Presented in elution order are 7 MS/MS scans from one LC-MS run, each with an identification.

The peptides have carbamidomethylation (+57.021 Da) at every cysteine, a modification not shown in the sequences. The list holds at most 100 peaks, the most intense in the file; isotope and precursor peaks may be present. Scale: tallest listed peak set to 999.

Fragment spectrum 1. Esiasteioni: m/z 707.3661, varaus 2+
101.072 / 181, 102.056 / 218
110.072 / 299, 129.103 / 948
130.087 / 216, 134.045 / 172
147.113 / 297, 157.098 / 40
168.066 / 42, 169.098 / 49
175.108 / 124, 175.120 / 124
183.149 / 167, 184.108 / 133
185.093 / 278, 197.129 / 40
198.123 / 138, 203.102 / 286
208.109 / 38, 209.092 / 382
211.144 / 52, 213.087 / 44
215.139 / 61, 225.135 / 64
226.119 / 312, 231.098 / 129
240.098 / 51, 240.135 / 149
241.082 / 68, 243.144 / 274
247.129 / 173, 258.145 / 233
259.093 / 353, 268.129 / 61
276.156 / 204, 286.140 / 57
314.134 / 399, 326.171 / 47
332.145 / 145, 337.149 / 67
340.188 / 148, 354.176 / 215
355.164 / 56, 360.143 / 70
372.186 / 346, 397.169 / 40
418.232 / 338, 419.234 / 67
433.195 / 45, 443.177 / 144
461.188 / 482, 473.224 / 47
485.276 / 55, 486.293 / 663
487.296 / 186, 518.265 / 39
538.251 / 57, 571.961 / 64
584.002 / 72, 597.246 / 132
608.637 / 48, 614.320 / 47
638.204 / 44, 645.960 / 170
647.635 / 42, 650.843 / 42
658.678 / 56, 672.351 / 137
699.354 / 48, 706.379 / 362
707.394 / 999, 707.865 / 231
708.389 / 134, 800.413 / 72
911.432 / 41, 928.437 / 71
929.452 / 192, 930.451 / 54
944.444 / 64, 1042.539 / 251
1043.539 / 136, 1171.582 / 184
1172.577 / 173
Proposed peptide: NKELEQGEPIEK (confidence 99%)
Modified residues: none | Calculated monoisotopic mass: 1412.7147 Da | Precursor mass error: +2.1 ppm | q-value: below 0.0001 | Neutral mass: 1412.718 Da | Residues the ladder does not order: N1-K2, G7-E8, P9-I10
Marked peaks:
- 147.113: y1
- 276.156: y2
- 486.293: y4
- 672.351: y6
- 800.413: y7
- 929.452: y8
- 1042.539: y9
- 1171.582: y10
- 243.144: b2
- 372.186: b3
- 485.276: b4
- 614.320: b5
- 928.437: b8
- 129.103: y1-18
- 130.087: y1-17
- 258.145: y2-18
- 911.432: y8-18
- 225.135: b2-18
- 226.119: b2-17
- 354.176: b3-18
- 355.164: b3-17
- 340.188: int. EPI
- 101.072: Q immonium
- 102.056: E immonium
- 487.296: y4 M+1
- 930.451: y8 M+1
- 1043.539: y9 M+1
- 1172.577: y10 M+1

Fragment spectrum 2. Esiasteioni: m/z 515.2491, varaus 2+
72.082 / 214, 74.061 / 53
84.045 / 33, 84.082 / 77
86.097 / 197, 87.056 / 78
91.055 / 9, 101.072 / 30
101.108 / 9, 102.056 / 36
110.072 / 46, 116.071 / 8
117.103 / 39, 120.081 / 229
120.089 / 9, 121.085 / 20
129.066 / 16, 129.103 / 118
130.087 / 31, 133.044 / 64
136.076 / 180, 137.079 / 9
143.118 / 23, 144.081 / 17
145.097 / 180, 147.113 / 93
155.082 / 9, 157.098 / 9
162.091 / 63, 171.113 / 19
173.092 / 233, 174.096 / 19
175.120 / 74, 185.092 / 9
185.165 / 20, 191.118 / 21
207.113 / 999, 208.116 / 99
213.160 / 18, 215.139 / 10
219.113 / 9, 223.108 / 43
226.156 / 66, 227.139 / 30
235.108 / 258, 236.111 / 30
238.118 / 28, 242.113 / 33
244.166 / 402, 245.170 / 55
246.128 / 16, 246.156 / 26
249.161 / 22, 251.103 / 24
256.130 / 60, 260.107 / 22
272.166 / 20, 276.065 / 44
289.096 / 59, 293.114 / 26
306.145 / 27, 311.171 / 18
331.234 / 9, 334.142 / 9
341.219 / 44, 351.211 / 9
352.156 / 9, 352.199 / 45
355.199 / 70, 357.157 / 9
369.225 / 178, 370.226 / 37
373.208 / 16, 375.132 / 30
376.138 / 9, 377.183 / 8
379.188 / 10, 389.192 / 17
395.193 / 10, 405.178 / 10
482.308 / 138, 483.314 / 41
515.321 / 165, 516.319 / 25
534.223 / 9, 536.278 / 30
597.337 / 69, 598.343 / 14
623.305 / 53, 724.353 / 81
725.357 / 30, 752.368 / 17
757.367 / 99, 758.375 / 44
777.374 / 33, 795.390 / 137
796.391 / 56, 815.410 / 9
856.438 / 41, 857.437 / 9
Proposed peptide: SFATSYEPK (confidence 99%)
Modified residues: none | Calculated monoisotopic mass: 1028.4815 Da | Precursor mass error: +2.1 ppm | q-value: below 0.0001 | Neutral mass: 1028.484 Da | Residues the ladder does not order: S1-F2
Marked peaks:
- 147.113: y1
- 244.166: y2
- 373.208: y3
- 536.278: y4
- 623.305: y5
- 724.353: y6
- 795.390: y7
- 235.108: b2
- 306.145: b3
- 129.103: y1-18
- 130.087: y1-17
- 226.156: y2-18
- 227.139: y2-17
- 355.199: y3-18
- 777.374: y7-18
- 389.192: y7-18(2+)
- 207.113: a2
- 145.097: int. AT-28
- 155.082: int. AT-18
- 173.092: int. AT
- 191.118: int. FA-28
- 219.113: int. FA
- 223.108: int. SY-28
- 251.103: int. SY
- 293.114: int. YE
- 74.061: T immonium
- 84.045: E-18 immonium
- 84.082: K-17 immonium
- 101.108: K immonium
- 102.056: E immonium
- 120.081: F immonium
- 136.076: Y immonium
- 121.085: F immonium M+1
- 137.079: Y immonium M+1
- 174.096: int. AT M+1
- 208.116: a2 M+1
- 236.111: b2 M+1
- 245.170: y2 M+1
- 725.357: y6 M+1
- 796.391: y7 M+1

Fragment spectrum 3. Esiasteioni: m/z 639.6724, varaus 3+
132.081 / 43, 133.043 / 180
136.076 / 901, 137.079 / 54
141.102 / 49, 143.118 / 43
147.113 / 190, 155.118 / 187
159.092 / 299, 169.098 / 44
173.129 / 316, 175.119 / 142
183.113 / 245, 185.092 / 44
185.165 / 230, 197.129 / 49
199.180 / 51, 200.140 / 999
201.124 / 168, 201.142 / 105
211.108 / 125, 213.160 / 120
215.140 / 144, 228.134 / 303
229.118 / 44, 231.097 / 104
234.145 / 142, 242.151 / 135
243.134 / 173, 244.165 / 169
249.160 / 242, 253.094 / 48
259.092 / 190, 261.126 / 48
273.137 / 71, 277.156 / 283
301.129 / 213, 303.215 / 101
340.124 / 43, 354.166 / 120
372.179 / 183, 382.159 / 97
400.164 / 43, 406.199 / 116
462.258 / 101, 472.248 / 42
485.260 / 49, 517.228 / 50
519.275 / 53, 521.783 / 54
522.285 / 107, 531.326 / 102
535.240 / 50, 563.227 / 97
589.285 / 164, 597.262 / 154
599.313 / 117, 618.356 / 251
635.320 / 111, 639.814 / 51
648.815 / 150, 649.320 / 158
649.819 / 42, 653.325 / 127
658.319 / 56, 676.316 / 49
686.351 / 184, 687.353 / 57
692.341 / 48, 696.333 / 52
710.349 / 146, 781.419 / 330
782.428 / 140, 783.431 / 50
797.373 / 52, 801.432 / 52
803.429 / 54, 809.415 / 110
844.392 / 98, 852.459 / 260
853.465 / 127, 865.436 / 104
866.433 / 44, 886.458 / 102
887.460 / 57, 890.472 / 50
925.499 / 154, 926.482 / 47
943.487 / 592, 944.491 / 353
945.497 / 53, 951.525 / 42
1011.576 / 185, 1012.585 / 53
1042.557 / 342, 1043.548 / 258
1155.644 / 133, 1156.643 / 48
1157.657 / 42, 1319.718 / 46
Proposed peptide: NLEELYLVGSLSHDISK (confidence 99%)
Modified residues: none | Calculated monoisotopic mass: 1915.9891 Da | Precursor mass error: +3.3 ppm | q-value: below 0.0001 | Neutral mass: 1915.995 Da | Residues the ladder does not order: N1-L2, E3-L5, S10-L11, S12-H13, D14-I15
Marked peaks:
- 147.113: y1
- 234.145: y2
- 462.258: y4
- 686.351: y6
- 886.458: y8
- 943.487: y9
- 472.248: y9(2+)
- 1042.557: y10
- 521.783: y10(2+)
- 1155.644: y11
- 228.134: b2
- 599.313: b5
- 781.419: y7-18
- 211.108: b2-17
- 200.140: a2
- 354.166: int. LEE-18
- 372.179: int. LEE
- 406.199: int. ELY
- 485.260: int. LEEL
- 535.240: int. EELY
- 136.076: Y immonium
- 137.079: Y immonium M+1
- 201.142: a2 M+1
- 687.353: y6 M+1
- 782.428: y7-18 M+1
- 783.431: y7-18 M+2
- 887.460: y8 M+1
- 944.491: y9 M+1
- 945.497: y9 M+2
- 1156.643: y11 M+1

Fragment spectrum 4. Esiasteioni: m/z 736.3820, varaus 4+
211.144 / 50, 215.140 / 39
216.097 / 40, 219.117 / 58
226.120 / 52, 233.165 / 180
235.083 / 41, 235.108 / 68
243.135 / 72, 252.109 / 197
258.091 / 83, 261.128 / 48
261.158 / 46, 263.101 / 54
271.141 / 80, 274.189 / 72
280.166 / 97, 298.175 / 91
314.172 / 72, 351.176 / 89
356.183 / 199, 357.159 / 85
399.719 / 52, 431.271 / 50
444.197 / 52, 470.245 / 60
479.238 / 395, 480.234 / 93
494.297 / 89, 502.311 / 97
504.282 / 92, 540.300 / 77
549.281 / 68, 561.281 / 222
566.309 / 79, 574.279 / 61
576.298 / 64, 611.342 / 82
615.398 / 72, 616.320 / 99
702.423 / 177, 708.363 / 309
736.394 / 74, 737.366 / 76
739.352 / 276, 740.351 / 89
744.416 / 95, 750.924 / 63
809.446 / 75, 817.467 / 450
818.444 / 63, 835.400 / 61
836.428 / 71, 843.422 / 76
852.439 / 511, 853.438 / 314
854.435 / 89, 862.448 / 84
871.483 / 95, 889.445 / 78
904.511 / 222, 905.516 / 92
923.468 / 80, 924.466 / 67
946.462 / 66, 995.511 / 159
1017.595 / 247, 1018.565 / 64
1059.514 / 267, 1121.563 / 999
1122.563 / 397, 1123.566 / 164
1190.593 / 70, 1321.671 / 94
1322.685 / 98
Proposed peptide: NHVQPYIPSILEALM[+15.9949]VPTSQGFTEVR (confidence 90%)
Modified residues: oxidation on M15 | Calculated monoisotopic mass: 2941.5008 Da | Precursor mass error: -0.6 ppm | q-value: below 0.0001 | Neutral mass: 2941.499 Da | Residues the ladder does not order: N1-H2, P8-V16, P17-T18, G21-F22, T23-E24, V25-R26
Marked peaks:
- 274.189: y2
- 504.282: y4
- 708.363: y6
- 836.428: y7
- 923.468: y8
- 1121.563: y10
- 561.281: y10(2+)
- 252.109: b2
- 351.176: b3
- 479.238: b4
- 576.298: b5
- 739.352: b6
- 852.439: b7
- 235.083: b2-17
- 835.400: b7-17
- 566.309: b10-18(2+)
- 211.144: int. IP
- 215.140: int. LE-28
- 216.097: int. SQ
- 226.120: int. QP
- 243.135: int. LE
- 261.128: int. LM[+15.9949]
- 280.166: int. IPS-18
- 298.175: int. IPS
- 314.172: int. LEA
- 540.300: int. PSILE
- 611.342: int. PSILEA
- 740.351: b6 M+1
- 853.438: b7 M+1
- 854.435: b7 M+2
- 924.466: y8 M+1
- 1122.563: y10 M+1
- 1123.566: y10 M+2

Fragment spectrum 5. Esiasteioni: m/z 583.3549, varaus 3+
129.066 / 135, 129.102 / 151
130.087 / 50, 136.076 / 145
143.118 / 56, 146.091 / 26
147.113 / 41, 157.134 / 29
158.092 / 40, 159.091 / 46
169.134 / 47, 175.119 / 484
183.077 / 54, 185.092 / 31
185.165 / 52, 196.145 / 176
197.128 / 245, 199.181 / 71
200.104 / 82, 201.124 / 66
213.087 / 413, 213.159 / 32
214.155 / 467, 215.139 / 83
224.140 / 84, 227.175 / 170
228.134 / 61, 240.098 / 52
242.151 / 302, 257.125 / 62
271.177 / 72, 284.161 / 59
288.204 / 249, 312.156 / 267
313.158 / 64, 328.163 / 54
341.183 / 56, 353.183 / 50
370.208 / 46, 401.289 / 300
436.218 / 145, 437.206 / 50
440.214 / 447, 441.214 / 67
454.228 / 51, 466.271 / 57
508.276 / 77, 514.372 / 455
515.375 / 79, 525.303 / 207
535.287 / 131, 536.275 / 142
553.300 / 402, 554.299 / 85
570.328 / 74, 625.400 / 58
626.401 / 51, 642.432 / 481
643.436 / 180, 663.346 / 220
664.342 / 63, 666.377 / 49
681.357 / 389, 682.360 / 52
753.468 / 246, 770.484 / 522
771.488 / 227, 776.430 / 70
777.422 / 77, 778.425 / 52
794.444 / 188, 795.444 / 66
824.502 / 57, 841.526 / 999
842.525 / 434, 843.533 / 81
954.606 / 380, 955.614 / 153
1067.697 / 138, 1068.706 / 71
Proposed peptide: QLPDVQLLAQQLLLR (confidence 99%)
Modified residues: none | Calculated monoisotopic mass: 1747.0356 Da | Precursor mass error: +4.2 ppm | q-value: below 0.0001 | Neutral mass: 1747.043 Da | Residues the ladder does not order: Q1-L2, P3-D4
Marked peaks:
- 175.119: y1
- 288.204: y2
- 401.289: y3
- 514.372: y4
- 642.432: y5
- 770.484: y6
- 841.526: y7
- 954.606: y8
- 1067.697: y9
- 242.151: b2
- 454.228: b4
- 553.300: b5
- 681.357: b6
- 794.444: b7
- 158.092: y1-17
- 271.177: y2-17
- 625.400: y5-17
- 753.468: y6-17
- 824.502: y7-17
- 224.140: b2-18
- 436.218: b4-18
- 437.206: b4-17
- 535.287: b5-18
- 536.275: b5-17
- 663.346: b6-18
- 776.430: b7-18
- 777.422: b7-17
- 214.155: a2
- 525.303: a5
- 185.092: int. PD-28
- 199.181: int. LL-28
- 200.104: int. AQ
- 213.087: int. PD
- 227.175: int. LL
- 228.134: int. VQ
- 257.125: int. QQ
- 312.156: int. PDV
- 328.163: int. AQQ
- 370.208: int. QQL
- 440.214: int. PDVQ
- 313.158: int. PDV M+1
- 441.214: int. PDVQ M+1
- 515.375: y4 M+1
- 554.299: b5 M+1
- 643.436: y5 M+1
- 682.360: b6 M+1
- 771.488: y6 M+1
- 778.425: b7-17 M+1
- 795.444: b7 M+1
- 842.525: y7 M+1
- 843.533: y7 M+2
- 955.614: y8 M+1
- 1068.706: y9 M+1

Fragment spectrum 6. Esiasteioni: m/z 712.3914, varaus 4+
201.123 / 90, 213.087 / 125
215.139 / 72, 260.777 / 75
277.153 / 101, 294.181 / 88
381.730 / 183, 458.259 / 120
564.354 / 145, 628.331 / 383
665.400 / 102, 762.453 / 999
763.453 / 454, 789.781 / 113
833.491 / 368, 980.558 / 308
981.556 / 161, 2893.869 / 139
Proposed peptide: SSKDPLPTVNQYLYFLFAPTLIYR (confidence 90%)
Modified residues: none | Calculated monoisotopic mass: 2845.5055 Da | Precursor mass error: +10.9 ppm | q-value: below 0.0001 | Neutral mass: 2845.536 Da | Residues the ladder does not order: S1-L6, P7-L16, L21-R24
Marked peaks:
- 564.354: y4
- 665.400: y5
- 762.453: y6
- 381.730: y6(2+)
- 833.491: y7
- 980.558: y8
- 628.331: b6
- 201.123: int. TV
- 213.087: int. DP
- 215.139: int. TL
- 277.153: int. YL
- 763.453: y6 M+1
- 981.556: y8 M+1

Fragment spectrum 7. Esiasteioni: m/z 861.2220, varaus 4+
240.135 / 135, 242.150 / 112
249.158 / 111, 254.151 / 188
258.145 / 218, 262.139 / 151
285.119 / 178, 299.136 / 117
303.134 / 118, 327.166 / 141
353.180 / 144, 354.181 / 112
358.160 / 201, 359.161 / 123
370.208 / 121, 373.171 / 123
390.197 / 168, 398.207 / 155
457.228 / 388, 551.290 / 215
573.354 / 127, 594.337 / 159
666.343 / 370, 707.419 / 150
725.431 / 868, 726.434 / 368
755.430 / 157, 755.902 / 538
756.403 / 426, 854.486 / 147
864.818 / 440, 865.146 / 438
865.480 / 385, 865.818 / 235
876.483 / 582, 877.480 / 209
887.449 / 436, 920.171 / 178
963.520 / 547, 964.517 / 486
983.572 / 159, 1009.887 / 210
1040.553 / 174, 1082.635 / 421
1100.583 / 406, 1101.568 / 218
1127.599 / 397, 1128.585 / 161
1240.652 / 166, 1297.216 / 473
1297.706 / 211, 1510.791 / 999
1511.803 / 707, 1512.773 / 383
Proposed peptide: LGSSAASLYPVLHFLLYVPELAHSPLYIQDK (confidence 90%)
Modified residues: none | Calculated monoisotopic mass: 3440.8384 Da | Precursor mass error: +5.9 ppm | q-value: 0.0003 | Neutral mass: 3440.859 Da | Residues the ladder does not order: L1-S3, S4-Y9, P10-V18, P19-A22, P25-L26, Y27-I28, D30-K31
Marked peaks:
- 262.139: y2
- 390.197: y3
- 666.343: y5
- 876.483: y7
- 963.520: y8
- 1100.583: y9
- 1510.791: y13
- 755.902: y13(2+)
- 864.818: y22(3+)
- 258.145: b3
- 373.171: y3-17
- 240.135: b3-18
- 327.166: b4-18
- 398.207: b5-18
- 242.150: int. IQ
- 594.337: int. PVLHF
- 756.403: y13(2+) M+1
- 865.146: y22(3+) M+1
- 865.480: y22(3+) M+2
- 865.818: y22(3+) M+3
- 877.480: y7 M+1
- 964.517: y8 M+1
- 1511.803: y13 M+1

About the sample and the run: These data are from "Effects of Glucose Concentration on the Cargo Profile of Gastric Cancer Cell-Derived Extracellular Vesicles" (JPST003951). The material is from Mus musculus. Sample details: strain: GAN-KP gastric cancer cells; material: extracellular vesicles from conditioned medium. Cleavage enzyme: trypsin. Instrument for these spectra: Q Exactive.